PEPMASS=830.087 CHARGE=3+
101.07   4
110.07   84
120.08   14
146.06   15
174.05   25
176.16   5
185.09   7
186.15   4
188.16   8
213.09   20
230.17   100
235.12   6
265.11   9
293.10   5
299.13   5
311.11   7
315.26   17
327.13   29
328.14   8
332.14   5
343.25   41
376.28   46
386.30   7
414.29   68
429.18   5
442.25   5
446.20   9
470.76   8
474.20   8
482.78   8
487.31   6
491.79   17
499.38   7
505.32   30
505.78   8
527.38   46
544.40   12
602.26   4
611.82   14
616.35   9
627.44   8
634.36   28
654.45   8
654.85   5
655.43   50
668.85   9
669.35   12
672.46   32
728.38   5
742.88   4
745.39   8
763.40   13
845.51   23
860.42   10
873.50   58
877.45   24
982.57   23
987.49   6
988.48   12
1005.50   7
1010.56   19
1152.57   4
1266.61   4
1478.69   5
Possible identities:
#1 (tmt)-LALQW(diox)HPDNFQNEEEK(tmt) (confidence 90%)
Source protein: DnaJ homolog subfamily C member 3 (Dnajc3, Q91YW3)
Taxon: Mus musculus
Identified fragments:
imm Q	101.07
imm H	110.07
imm F	120.08
PD-CO internal	185.09
PD internal	213.09
cleaved tag	230.17
HP internal	235.12
a1	315.26
PDN internal	327.13
b1	343.25
y1	376.28
a2	386.30
b2	414.29
PDNF internal	474.20
y2-H2O	487.31
a3	499.38
y2	505.32
b6++	505.78
b3	527.38
PDNFQ internal	602.26
b8++	611.82
y3-H2O	616.35
a4	627.44
y3	634.36
b4	655.43
b9++	668.85
b9++ isotope	669.35
y4-H2O	745.39
y4	763.40
a5	845.51
y5-NH3	860.42
b5	873.50
y5	877.45
a6	982.57
y6-H2O	987.49
y6-NH3	988.48
y6	1005.50
b6	1010.56
y7	1152.57
y8	1266.61
y10	1478.69

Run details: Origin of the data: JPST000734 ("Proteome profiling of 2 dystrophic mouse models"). The sample material stems from Mus musculus. Experimental condition: strain: C57BL/6 background; material: tibialis anterior muscle; health: mixed: healthy and Duchenne muscular dystrophy models; multiplexed genotypes: wild type, mdx, mdx52 (3 mice each); fraction: IEF fraction 52. The proteins were cleaved with trypsin. Instrument and fragmentation method: Q Exactive, HCD.